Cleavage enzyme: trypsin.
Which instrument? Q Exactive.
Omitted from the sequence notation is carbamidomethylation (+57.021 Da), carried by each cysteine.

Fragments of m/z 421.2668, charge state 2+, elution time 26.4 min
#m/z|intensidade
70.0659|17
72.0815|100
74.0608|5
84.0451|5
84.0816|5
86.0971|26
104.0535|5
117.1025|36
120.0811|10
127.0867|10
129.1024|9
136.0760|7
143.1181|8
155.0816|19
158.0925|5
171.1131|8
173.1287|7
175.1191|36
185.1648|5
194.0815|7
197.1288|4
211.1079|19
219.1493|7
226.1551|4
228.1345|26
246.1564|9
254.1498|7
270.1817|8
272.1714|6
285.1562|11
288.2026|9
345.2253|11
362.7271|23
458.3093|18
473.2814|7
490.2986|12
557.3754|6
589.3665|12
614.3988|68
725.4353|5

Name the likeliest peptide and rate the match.
VQGVLVAR
Assignment confidence: highly likely
Also possible: AVVVAVGAR [less likely]

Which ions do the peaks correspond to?
175.12 y1, 246.16 y2, 345.23 y3, 458.31 y4, 557.38 y5, 614.40 y6, 228.13 b2, 285.16 b3, 158.09 y1-17, 725.44 y7-17, 211.11 b2-17, 143.12 internal-VA-28, 171.11 internal-VA, 270.18 internal-GVL, 72.08 immonium V, 84.05 immonium Q-17, 86.10 immonium L/I

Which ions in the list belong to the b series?
b2 and b3.

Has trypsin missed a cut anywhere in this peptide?
Count: 0.